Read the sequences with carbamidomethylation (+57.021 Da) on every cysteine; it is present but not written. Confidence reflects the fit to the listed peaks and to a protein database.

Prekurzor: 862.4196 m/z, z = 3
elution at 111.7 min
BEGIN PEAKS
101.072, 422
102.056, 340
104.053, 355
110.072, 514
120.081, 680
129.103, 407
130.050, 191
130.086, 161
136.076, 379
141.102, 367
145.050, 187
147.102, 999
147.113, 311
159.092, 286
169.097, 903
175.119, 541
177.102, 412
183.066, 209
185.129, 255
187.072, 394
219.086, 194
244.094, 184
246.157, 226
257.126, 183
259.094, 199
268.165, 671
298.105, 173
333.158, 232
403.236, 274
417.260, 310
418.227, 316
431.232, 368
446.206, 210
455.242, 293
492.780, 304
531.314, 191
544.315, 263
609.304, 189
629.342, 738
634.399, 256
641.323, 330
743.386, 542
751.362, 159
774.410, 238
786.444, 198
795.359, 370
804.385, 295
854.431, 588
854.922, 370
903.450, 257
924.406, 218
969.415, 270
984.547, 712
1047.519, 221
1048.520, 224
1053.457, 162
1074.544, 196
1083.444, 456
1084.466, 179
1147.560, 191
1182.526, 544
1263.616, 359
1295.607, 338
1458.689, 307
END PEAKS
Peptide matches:
- IAFSGTPM(ox)SYADCIAPTGGANVVAAK (low)
Precursor neutral mass: 2584.237 Da
Fragment matches:
984.55: y11
120.08: immonium F
129.10: y1-H2O
136.08: immonium Y
104.05: immonium M
147.11: y1
492.78: y11²⁺
185.13: b2
786.44: y9
1053.46: b10-H2O
130.09: y1-NH3

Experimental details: Sampled organism(s): Chlamydomonas reinhardtii. Recorded for this sample: strain: 21gr (CC-1690, mt+); genotype: wild type; material: cilia. Protein cleavage by trypsin. Spectra were acquired by HCD fragmentation; the instrument was Q Exactive HF.